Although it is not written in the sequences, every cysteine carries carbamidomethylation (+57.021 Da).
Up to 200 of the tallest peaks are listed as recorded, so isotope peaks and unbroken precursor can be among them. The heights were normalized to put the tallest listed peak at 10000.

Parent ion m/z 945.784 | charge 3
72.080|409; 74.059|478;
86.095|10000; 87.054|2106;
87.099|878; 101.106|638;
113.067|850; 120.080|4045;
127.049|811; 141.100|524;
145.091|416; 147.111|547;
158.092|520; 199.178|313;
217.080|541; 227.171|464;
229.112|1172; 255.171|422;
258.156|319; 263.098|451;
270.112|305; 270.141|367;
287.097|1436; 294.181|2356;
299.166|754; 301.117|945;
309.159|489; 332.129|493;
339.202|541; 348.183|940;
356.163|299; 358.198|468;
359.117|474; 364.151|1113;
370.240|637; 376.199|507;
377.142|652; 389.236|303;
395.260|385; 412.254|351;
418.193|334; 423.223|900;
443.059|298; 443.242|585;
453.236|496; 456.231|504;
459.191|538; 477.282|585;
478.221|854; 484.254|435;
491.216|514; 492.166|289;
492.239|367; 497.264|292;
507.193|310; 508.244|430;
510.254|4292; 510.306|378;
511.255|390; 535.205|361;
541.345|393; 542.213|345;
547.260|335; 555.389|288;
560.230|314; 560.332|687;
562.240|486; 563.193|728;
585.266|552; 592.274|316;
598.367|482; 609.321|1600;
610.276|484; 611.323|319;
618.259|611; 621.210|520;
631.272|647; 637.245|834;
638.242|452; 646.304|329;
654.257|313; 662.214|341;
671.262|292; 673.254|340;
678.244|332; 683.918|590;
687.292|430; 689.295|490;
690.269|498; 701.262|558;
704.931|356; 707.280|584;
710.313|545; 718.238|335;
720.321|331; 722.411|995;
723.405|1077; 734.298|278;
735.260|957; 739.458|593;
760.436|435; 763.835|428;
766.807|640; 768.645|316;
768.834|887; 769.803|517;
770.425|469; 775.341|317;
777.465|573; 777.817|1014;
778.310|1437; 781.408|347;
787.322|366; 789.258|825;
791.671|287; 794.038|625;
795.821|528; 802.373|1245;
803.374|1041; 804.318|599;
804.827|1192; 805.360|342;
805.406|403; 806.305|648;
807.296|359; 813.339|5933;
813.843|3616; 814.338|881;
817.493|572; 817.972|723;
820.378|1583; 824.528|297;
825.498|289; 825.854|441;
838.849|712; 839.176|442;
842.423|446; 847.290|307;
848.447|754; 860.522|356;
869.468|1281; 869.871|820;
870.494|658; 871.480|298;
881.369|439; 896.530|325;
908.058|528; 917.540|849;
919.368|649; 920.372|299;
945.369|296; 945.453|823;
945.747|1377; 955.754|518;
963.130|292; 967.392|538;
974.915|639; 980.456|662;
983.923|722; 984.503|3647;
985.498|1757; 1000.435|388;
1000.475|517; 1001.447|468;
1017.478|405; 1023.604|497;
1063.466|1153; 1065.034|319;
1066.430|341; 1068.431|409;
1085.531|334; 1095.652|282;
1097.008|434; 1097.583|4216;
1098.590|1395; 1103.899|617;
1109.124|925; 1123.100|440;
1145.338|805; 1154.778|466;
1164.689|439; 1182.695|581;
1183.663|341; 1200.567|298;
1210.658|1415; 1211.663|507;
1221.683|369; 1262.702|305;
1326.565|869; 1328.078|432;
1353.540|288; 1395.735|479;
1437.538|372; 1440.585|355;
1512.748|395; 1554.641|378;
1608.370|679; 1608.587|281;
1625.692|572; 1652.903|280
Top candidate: ATNGDTFLGGEDFDNALLDFLVSEFK - 0.99
PTMs: none | Elemental formula: C128H187N29O44 | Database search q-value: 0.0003 | Source protein: Heat shock 70 kDa protein, mitochondrial (L484_014800, W9SKK5) | Neutral mass: 2834.330 Da | Stretches of unproven order: A1-D5, G9-E11, D12-D14
Ion assignments: 72.080 = immonium V, 74.059 = y1++, 86.095 = immonium L/I, 87.054 = immonium N, 87.099 = immonium L/I isotope, 101.106 = immonium K, 120.080 = immonium F, 147.111 = y1+, 217.080 = int(DT), 270.112 = b3-NH3+, 287.097 = int(NGD), 294.181 = y2+, 359.117 = int(GGED), 364.151 = int(DTF), 377.142 = int(FDN), 412.254 = int(NALL), 423.223 = y3+, 459.191 = b5+, 492.239 = y4-H2O+, 510.254 = y4+, 511.255 = y4+ isotope, 542.213 = b6-H2O+, 560.230 = b6+, 609.321 = y5+, 689.295 = b7-H2O+, 690.269 = b7-NH3+, 722.411 = y6+, 802.373 = b8-H2O+, 803.374 = b8-H2O+ isotope, 820.378 = b8+, 869.468 = y7+, 984.503 = y8+, 1063.466 = b11+, 1065.034 = y19++, 1097.583 = y9+, 1098.590 = y9+ isotope, 1210.658 = y10+, 1211.663 = y10+ isotope, 1395.735 = y12+, 1440.585 = b14+, 1554.641 = b15+, 1625.692 = b16+

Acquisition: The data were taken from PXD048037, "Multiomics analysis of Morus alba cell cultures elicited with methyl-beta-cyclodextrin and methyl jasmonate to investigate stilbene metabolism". Species of origin: Morus alba. Morus alba cell suspension cultures were elicited with methyl-beta-cyclodextrin plus methyl jasmonate to study stilbene biosynthesis. Elicited and control cultures were sampled over a time course, and label-free proteomics was run at 24, 48 and 72 hours alongside RNA-seq used to reannotate the genome. The sample: material: suspension culture cells; extract: total protein, phenol extraction, tryptic digest. Enzyme used for proteolysis: trypsin. Instrument: 6550 iFunnel Q-TOF LC/MS (fragmentation by CID).